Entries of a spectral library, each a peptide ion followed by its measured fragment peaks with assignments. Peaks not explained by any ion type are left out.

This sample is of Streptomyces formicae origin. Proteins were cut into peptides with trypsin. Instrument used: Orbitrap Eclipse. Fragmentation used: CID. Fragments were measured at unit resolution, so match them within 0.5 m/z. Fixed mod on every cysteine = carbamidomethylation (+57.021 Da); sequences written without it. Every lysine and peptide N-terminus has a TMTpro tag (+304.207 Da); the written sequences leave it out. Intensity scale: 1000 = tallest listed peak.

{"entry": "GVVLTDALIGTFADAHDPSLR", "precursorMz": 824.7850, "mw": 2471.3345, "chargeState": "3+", "peaks": [[461.3, 78, "b2"], [472.3, 686, "y4"], [473.3, 192, "y4 iso1"], [480.8, 304, "b7 2+"], [537.3, 180, "b8 2+"], [560.4, 141, "b3"], [615.8, 76, "y11 2+"], [673.4, 131, "b4"], [795.4, 96, "y7"], [889.5, 89, "b6"], [910.4, 78, "y8"], [943.9, 99, "b16 2+"], [960.5, 111, "b7"], [961.5, 85, "b7 iso1"], [981.5, 196, "y9"], [982.4, 120, "y9 iso1"], [1001.5, 1000, "b17 2+"], [1073.6, 159, "b8"], [1074.6, 129, "b8 iso1"], [1128.4, 81, "y10"], [1150.0, 118, "b20 2+"], [1286.6, 166, "y12"]]}
Conf.: 99%

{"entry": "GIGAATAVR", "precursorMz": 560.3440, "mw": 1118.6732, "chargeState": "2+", "peaks": [[175.1, 189, "y1"], [257.1, 109, "y2-NH3"], [328.2, 72, "y3-NH3"], [362.2, 165, "b1"], [447.3, 97, "a2"], [475.3, 326, "b2"], [551.3, 713, "p-H2O 2+"], [603.3, 165, "b4"], [645.3, 388, "y7"], [674.4, 154, "b5"], [758.5, 173, "y8"], [775.5, 177, "b6"], [828.3, 76, "b7-H2O"], [846.5, 581, "b7"], [847.4, 85, "b7 iso1"], [945.5, 1000, "b8"], [946.5, 111, "b8 iso1"]]}
Conf.: 99%

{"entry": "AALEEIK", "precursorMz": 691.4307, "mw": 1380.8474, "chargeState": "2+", "peaks": [[376.2, 251, "b1"], [447.4, 291, "b2"], [451.3, 642, "y1"], [560.3, 298, "b3"], [564.4, 293, "y2"], [682.4, 1000, "p-H2O 2+"], [818.5, 406, "b5"], [822.5, 278, "y4"], [931.6, 473, "b6"], [1006.6, 245, "y6"]]}
Conf.: 98%